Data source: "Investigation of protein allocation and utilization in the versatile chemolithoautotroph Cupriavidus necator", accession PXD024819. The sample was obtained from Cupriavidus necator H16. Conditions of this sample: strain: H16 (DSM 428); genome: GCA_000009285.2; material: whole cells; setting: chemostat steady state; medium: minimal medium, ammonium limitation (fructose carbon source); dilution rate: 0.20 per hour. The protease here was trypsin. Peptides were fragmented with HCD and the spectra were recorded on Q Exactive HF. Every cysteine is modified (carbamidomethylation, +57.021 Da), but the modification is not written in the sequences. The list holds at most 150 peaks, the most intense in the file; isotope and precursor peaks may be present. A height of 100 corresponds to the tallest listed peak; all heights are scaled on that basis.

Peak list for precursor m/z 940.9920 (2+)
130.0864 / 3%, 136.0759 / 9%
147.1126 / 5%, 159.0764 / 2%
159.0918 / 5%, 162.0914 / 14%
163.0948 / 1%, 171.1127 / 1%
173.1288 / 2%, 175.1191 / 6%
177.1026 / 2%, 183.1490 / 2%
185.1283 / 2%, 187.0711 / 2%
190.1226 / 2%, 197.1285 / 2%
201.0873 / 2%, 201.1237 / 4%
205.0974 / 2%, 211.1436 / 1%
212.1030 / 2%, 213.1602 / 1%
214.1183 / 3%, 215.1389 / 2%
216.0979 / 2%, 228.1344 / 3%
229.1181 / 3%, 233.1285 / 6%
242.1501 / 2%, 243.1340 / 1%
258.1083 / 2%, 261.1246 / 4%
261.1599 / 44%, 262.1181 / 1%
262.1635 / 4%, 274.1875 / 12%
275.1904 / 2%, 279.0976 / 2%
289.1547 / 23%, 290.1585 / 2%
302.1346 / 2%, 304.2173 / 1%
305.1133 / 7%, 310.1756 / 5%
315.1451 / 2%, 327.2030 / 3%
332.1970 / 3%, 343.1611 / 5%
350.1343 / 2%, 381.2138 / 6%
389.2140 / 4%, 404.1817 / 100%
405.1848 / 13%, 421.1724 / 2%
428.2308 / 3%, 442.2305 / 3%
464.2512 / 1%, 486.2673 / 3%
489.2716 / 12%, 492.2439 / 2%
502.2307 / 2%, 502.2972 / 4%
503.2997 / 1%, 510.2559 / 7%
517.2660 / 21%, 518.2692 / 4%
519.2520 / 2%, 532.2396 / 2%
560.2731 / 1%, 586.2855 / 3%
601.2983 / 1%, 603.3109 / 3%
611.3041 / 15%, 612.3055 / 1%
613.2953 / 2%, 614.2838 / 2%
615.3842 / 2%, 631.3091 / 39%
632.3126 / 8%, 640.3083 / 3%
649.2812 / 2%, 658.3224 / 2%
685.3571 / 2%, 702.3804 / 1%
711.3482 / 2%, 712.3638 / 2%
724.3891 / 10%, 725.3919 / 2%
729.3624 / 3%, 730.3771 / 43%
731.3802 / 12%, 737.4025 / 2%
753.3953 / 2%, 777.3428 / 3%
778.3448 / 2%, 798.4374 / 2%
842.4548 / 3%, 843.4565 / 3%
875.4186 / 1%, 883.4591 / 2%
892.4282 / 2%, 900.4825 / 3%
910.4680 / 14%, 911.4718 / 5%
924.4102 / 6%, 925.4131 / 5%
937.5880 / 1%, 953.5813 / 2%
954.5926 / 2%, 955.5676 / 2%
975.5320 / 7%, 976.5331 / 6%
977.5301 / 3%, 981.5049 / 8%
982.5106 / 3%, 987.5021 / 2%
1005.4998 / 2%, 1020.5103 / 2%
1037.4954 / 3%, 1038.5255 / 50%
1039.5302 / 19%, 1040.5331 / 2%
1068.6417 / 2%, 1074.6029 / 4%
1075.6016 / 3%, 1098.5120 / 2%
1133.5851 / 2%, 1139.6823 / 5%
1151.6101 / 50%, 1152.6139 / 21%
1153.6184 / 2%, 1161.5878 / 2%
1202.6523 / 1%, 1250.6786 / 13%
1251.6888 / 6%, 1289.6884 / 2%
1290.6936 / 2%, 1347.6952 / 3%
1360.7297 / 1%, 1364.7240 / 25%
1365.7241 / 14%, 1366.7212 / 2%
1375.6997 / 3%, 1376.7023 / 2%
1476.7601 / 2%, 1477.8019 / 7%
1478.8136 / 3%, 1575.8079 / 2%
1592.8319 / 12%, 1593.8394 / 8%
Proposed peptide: [+26.0157]-VYDINVLGAWLTEAYK
Estimated confidence: 85%
Other possibilities: nothing close
Modifications: an acetaldehyde adduct on the N-terminus | Backbone bonds with an ion: 14 of 15 | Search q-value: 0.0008 | Organism: Cupriavidus necator | Precursor neutral mass: 1879.969 Da
Identified fragments:
147.1126 → y1
310.1756 → y2
381.2138 → y3
510.2559 → y4
611.3041 → y5
724.3891 → y6
910.4680 → y7
981.5049 → y8
1038.5255 → y9
1151.6101 → y10
1250.6786 → y11
1364.7240 → y12
1477.8019 → y13
1592.8319 → y14
289.1547 → b2
404.1817 → b3
517.2660 → b4
631.3091 → b5
730.3771 → b6
900.4825 → b8
130.0864 → y1-NH3
492.2439 → y4-H2O
1020.5103 → y9-H2O
1347.6952 → y12-NH3
1575.8079 → y14-NH3
613.2953 → b5-H2O
614.2838 → b5-NH3
712.3638 → b6-H2O
883.4591 → b8-NH3
261.1599 → a2
489.2716 → a4
603.3109 → a5
702.3804 → a6
171.1127 → internal-LG
197.1285 → internal-LT-H2O
201.0873 → internal-EA
201.1237 → internal-DI-CO
213.1602 → internal-VL
214.1183 → internal-NV
215.1389 → internal-LT
228.1344 → internal-IN
229.1181 → internal-DI
242.1501 → internal-LGA
279.0976 → internal-YD
302.1346 → internal-TEA
315.1451 → internal-GAW
327.2030 → internal-INV
343.1611 → internal-DIN
428.2308 → internal-LGAW
442.2305 → internal-DINV
136.0759 → imm. Y
159.0918 → imm. W
262.1635 → a2 isotope
290.1585 → b2 isotope
405.1848 → b3 isotope
518.2692 → b4 isotope
612.3055 → y5 isotope
632.3126 → b5 isotope
725.3919 → y6 isotope
731.3802 → b6 isotope
911.4718 → y7 isotope
982.5106 → y8 isotope
1039.5302 → y9 isotope
1040.5331 → y9 2nd isotope
1152.6139 → y10 isotope
1153.6184 → y10 2nd isotope
1251.6888 → y11 isotope
1365.7241 → y12 isotope
1366.7212 → y12 2nd isotope
1478.8136 → y13 isotope
1593.8394 → y14 isotope